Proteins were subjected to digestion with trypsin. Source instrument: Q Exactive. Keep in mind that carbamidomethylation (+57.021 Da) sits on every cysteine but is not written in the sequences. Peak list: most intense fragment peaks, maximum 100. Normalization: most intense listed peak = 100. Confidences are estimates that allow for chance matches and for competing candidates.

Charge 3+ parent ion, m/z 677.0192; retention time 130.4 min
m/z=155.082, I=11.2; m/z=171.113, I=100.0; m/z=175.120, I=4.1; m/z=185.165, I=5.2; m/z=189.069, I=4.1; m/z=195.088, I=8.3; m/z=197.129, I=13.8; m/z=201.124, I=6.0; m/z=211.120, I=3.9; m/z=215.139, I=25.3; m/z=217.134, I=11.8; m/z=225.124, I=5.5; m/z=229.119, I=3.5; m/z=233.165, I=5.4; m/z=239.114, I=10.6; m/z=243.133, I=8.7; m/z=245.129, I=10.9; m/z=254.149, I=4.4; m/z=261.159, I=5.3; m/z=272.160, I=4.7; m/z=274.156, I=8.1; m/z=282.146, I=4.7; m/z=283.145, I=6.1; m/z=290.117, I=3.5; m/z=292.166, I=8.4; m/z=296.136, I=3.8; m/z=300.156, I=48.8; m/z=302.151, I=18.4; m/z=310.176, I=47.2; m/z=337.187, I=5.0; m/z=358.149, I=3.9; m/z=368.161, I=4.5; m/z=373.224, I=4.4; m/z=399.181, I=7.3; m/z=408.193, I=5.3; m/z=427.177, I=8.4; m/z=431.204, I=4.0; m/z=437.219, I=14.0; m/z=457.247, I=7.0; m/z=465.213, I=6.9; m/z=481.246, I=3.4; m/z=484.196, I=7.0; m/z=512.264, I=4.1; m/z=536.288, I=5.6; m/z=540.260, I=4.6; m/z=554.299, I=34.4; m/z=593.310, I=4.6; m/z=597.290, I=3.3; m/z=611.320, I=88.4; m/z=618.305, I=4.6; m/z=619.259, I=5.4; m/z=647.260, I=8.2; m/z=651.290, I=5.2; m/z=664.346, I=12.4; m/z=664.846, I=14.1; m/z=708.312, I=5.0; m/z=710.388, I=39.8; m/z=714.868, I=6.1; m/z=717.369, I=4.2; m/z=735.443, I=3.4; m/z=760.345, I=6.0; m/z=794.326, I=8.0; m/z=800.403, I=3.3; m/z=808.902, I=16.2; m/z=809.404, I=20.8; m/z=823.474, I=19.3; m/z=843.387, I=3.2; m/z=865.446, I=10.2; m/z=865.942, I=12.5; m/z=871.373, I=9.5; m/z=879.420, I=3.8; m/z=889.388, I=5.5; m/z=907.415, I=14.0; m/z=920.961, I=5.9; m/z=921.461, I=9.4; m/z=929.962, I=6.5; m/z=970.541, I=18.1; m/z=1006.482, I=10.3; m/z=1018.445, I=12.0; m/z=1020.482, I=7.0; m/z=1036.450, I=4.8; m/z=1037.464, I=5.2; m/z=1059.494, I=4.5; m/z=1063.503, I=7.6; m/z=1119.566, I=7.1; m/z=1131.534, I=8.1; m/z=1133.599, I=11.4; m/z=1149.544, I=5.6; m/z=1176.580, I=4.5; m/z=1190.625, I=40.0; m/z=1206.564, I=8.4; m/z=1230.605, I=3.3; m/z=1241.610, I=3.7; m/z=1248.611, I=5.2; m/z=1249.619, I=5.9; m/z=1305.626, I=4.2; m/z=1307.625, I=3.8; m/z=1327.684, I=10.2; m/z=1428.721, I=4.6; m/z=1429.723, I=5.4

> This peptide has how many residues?
Number of residues: 18.

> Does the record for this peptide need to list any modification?
No, nothing to report.

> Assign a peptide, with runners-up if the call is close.
1) GLEIGMTHGYFLVGPFYK (confident)

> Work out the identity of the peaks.
155.082  int. GP
171.113  b2
189.069  int. GM
195.088  int. HG
211.120  int. TH-CO
215.139  int. LE-CO
217.134  int. PF-CO
225.124  int. LE-H2O
233.165  int. FL-CO
239.114  int. TH
243.133  int. LE
245.129  int. PF
254.149  int. VGP
261.159  int. FL
272.160  a3
282.146  b3-H2O
290.117  int. GMT
292.166  y2-H2O
296.136  int. THG
300.156  b3
302.151  int. GPF
310.176  y2
358.149  int. HGY
368.161  int. GYF
408.193  int. PFY
427.177  int. GMTH
457.247  y3
465.213  int. GPFY
481.246  int. GYFL
536.288  y4-H2O
554.299  y4
611.320  y5
664.346  y11 2+
664.846  y11 2+ M+1
710.388  y6
714.868  y12 2+
808.902  y14 2+
809.404  y14 2+ M+1
823.474  y7
865.446  y15 2+
865.942  y15 2+ M+1
920.961  y16-H2O 2+
921.461  y16-H2O 2+ M+1
929.962  y16 2+
970.541  y8
1059.494  b10
1133.599  y9
1190.625  y10
1206.564  b11
1327.684  y11
1428.721  y12
1429.723  y12 M+1

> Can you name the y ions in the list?
y2, y3, y4, y5, y6, y7, y8, y9, y10, y11, y12, y14, y15 and y16.

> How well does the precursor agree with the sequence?
Theoretical m/z = 677.0132, thus error = +8.8 ppm.

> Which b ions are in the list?
b2, b3, b10 and b11.